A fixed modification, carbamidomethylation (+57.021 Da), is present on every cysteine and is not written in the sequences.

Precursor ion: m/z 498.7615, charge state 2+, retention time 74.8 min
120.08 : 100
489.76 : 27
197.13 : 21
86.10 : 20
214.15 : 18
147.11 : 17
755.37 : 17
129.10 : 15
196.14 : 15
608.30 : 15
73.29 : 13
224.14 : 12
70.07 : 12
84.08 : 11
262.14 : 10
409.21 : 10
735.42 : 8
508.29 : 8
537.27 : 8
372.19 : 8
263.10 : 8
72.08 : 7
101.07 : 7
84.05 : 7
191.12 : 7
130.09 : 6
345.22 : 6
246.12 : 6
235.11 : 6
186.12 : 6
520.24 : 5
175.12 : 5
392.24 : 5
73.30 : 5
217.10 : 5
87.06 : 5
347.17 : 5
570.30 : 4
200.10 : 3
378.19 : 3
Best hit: QLFAQFDK
Reliability: 99%
Formula: C47H69N11O13; Calculated mass: 995.5076 Da; Cleavages seen: 6 of 7; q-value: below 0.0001; From protein: EF-hand domain-containing protein (NEMVEDRAFT_v1g131227, A7STK5); Position in protein: 83-90
Interpreted peaks: 147.11 y1 | 262.14 y2 | 409.21 y3 | 537.27 y4 | 608.30 y5 | 755.37 y6 | 378.19 y6++ | 129.10 y1-H2O | 130.09 y1-NH3 | 520.24 y4-NH3 | 224.14 b2-H2O | 372.19 b3-NH3 | 570.30 b5-H2O | 101.07 a1 | 214.15 a2 | 489.76 parent-H2O++ | 200.10 internal-AQ | 235.11 internal-FD-CO | 263.10 internal-FD | 347.17 internal-FAQ | 84.05 immonium Q-NH3 | 84.08 immonium K-NH3 | 86.10 immonium L/I | 120.08 immonium F

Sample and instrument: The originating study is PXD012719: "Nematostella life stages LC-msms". organism=Nematostella vectensis. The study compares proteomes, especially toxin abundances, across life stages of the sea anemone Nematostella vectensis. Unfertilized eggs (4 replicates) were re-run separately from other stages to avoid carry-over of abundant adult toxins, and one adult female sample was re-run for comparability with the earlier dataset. Digestion was done with trypsin. Spectra were acquired by HCD fragmentation; the instrument was Q Exactive.